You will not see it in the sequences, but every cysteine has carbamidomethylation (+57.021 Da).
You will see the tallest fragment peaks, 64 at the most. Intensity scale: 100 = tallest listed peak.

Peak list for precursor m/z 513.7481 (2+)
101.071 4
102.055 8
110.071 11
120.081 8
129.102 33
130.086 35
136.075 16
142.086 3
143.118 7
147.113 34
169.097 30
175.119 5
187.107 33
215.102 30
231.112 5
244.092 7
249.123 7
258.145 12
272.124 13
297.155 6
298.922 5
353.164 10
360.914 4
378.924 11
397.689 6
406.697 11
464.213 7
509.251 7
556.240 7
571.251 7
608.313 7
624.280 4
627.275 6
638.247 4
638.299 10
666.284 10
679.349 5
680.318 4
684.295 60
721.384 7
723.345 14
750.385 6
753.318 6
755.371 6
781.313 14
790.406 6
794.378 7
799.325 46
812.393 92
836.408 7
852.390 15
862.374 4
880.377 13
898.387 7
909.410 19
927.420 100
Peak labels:
* 147.113 = y1 +K
* 571.251 = y4 +CLE[Cation:Na]
* 755.371 = y6 +AL
* 812.393 = y7 +G
* 406.697 = y7++
* 927.420 = y8 +D
* 464.213 = y8++
* 215.102 = b2 +VD
* 272.124 = b3 +G
* 880.377 = b8
* 129.102 = y1-H2O
* 130.086 = y1-NH3
* 794.378 = y7-H2O
* 909.410 = y8-H2O
* 862.374 = b8-H2O
* 187.107 = a2
* 852.390 = a8
* 244.092 = int. DGA
Top hit: VDGALCLEK with a sodium ion in place of a proton (+21.982 Da) (unlocalised) (0.90)
From protein: Hemopexin (Hpx, P20059)

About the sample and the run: Organism: Rattus norvegicus. The sample: method: nanoLC-MS/MS, data-dependent acquisition, label-free. Proteins were digested with trypsin.